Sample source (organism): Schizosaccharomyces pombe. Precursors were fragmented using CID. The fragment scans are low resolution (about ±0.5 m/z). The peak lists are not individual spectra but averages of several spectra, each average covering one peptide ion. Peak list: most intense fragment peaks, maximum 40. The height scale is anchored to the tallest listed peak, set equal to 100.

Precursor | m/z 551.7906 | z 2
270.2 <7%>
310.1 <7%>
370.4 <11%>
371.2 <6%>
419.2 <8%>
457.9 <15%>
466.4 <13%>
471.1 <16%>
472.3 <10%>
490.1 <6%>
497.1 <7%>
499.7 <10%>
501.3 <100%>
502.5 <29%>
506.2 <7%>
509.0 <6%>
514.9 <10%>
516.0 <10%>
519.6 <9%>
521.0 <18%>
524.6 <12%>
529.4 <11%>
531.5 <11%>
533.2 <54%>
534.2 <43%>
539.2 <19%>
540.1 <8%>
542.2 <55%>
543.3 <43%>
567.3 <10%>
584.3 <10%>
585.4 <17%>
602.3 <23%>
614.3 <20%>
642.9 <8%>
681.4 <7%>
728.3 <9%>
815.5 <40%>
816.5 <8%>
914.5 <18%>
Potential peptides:
* TSVSNIPQEK (confidence 0.99)
Formula: C46H79N13O18
Calculated monoisotopic mass: 1101.5666 Da
From protein: Nucleoporin nup40 (nup40, O13838)
Protein positions: 37-46
Peak annotations: 270.2 -> b3-H2O; 457.9 -> y8^2; 501.3 -> y4; 584.3 -> b6-H2O; 602.3 -> b6; 614.3 -> y5; 681.4 -> b7-H2O; 728.3 -> y6; 815.5 -> y7; 816.5 -> y7+i; 914.5 -> y8